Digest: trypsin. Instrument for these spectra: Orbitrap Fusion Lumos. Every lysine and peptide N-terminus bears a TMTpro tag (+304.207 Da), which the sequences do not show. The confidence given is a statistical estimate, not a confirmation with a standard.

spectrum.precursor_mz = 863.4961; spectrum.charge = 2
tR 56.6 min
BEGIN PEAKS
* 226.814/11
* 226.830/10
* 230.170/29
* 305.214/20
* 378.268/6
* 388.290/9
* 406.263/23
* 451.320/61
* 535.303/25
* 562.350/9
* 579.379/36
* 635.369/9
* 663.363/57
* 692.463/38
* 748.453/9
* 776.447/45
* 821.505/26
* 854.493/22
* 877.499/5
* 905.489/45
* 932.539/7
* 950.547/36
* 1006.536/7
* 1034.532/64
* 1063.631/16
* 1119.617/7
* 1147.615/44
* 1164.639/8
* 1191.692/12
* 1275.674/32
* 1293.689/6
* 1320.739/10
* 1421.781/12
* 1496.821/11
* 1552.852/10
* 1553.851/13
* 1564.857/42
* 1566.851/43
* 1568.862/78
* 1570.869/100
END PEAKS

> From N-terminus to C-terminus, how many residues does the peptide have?
Length: 9 residues.

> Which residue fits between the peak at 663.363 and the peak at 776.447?
The spacing comes out at 113.084. That corresponds to leucine or isoleucine (L/I), residue mass 113.084.

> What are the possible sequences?
TQ[+0.9840]QIEELQK
Reliability: 99%

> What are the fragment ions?
- 451.320: y1
- 579.379: y2
- 692.463: y3
- 821.505: y4
- 950.547: y5
- 1063.631: y6
- 1191.692: y7
- 1320.739: y8
- 406.263: b1
- 535.303: b2
- 663.363: b3
- 776.447: b4
- 905.489: b5
- 1034.532: b6
- 1147.615: b7
- 1275.674: b8
- 562.350: y2-NH3
- 932.539: y5-H2O
- 378.268: a1
- 635.369: a3
- 748.453: a4
- 877.499: a5
- 1006.536: a6
- 1119.617: a7
- 854.493: precursor-H2O^2
- 305.214: cleaved tag

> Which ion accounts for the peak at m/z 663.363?
Peak m/z 663.363 -> b3: the first 3 residues (TQQ), charge 1+.

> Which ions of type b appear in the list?
b1, b2, b3, b4, b5, b6, b7 and b8.

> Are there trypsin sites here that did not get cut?
It has none.